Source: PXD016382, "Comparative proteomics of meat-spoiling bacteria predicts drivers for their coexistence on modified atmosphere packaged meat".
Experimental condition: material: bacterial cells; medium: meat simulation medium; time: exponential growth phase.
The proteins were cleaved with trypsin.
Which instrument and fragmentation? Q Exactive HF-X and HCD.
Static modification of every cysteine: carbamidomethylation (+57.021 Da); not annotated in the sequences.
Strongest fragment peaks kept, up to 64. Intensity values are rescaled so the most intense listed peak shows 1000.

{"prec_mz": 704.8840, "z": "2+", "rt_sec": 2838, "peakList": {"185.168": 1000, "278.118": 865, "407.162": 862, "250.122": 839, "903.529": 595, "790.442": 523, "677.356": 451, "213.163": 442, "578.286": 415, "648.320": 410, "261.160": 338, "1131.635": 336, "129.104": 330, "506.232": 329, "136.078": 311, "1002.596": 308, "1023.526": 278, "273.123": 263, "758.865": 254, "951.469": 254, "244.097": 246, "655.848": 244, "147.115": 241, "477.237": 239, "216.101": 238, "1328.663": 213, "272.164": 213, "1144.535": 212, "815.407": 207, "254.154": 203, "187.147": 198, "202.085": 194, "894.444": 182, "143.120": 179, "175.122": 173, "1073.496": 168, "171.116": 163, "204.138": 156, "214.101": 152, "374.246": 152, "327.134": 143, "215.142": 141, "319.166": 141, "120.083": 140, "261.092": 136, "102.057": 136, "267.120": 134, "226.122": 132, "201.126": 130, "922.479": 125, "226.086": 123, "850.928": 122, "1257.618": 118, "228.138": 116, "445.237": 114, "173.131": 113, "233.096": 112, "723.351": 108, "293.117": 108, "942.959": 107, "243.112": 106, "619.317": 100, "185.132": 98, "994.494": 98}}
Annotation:
ion	m/z
y(8)	903.529
y(7)	790.442
y(6)	677.356
y(1)-18	129.104
b(4)	506.232
y(1)	147.115
immonium E	102.057
b(5)	619.317
Rank 1: M(ox)KTELLTSNDIK
Reliability: tentative
Other possibilities: none close
Precursor neutral mass: 1407.753 Da